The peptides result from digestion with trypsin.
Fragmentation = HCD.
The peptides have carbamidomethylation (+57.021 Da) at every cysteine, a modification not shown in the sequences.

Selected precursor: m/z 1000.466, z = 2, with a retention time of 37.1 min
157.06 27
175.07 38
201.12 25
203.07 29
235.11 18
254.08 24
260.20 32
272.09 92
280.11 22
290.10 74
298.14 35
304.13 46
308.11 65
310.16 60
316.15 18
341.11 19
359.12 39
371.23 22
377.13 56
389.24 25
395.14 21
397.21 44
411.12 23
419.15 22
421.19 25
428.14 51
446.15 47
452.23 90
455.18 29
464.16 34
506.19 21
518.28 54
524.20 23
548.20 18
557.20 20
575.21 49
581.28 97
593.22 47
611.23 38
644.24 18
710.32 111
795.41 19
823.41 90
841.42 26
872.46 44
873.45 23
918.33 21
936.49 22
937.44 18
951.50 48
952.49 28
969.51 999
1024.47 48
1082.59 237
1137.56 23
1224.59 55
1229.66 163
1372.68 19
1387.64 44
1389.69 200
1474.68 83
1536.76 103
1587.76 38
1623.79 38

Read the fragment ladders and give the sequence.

Neutral mass 1998.917 Da (precursor m/z 1000.466, 2+).

The y ladder begins at 19.018 (water plus a proton) and is read from the C-terminus:
y2 260.20: +241.18 = a gap consistent with K + L/I
y3 389.24: +129.04 = E
y4 518.28: +129.04 = E
y5 872.46: +354.18 = K(+226.08)
y6 969.51: +97.05 = P
y7 1082.59: +113.08 = L/I
y8 1229.66: +147.07 = F
y9 1389.69: +160.03 = C(+57.02)
y10 1536.76: +147.07 = F
y11 1623.79: +87.03 = S
How far from the last y ion to MH+? 376.13 = an open gap

b series, N-terminal residue first, counted from a proton (1.007):
b2 175.07: +174.06 = perhaps S + S
b3 290.10: +115.03 = D
b4 377.13: +87.03 = S
b5 464.16: +87.03 = S
b6 611.23: +147.07 = F
b8 918.33: +307.10 = a gap consistent with C(+57.02) + F

That gives (174.06 Da)DSSFCFLPK(+226.08)EE(241.18 Da); these steps do not settle the rest. L is written for L/I.

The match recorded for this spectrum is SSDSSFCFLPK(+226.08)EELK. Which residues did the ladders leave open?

SS accounts for the 174.06 gap (calc. 174.064).
LK accounts for the 241.18 gap (calc. 241.179).
Peptide mass: 1998.907 Da (calculated).

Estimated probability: 90%
Peak annotations:
157.06  b2-H2O
175.07  b2
203.07  internal SD
235.11  internal SF
260.20  y2
272.09  b3-H2O
280.11  internal FC-CO
290.10  b3
308.11  internal FC
359.12  b4-H2O
371.23  y3-H2O
377.13  b4
389.24  y3
395.14  internal SFC
421.19  internal CFL
446.15  b5-H2O
452.23  internal PK(+226.08)
455.18  internal FCF
464.16  b5
518.28  y4
581.28  internal PK(+226.08)E
593.22  b6-H2O
611.23  b6
710.32  internal PK(+226.08)EE
823.41  internal PK(+226.08)EEL
872.46  y5
918.33  b8
951.50  y6-H2O
952.49  y6-NH3
969.51  y6
1082.59  y7
1229.66  y8
1372.68  y9-NH3
1389.69  y9
1536.76  y10
1623.79  y11